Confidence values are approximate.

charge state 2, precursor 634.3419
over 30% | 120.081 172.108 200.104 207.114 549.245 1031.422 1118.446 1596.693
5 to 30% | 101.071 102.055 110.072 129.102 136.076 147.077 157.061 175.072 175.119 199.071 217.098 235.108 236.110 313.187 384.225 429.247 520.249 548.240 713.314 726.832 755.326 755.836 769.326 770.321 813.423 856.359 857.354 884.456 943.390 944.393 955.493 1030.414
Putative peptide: (cam)-AAIAAAQANPNAK - 30%; or something else - 70%
Peaks accounted for:
- 200.104: b(2)
- 172.108: a(2)
- 955.493: y(10)
- 101.071: a(1)
- 429.247: y(4)
- 313.187: b(3)
- 884.456: y(9)
- 129.102: y(1)-H2O
- 384.225: b(4)
- 813.423: y(8)

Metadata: Organism: Enterobacter cloacae. Recorded for this sample: strain: ATCC 23355; material: cell lysate; extract: streptavidin enrichment of click-labelled proteins. Proteins were digested with trypsin. Recorded on Q Exactive Plus. Where isotope peaks gave a fragment's charge, it was converted to its singly charged m/z.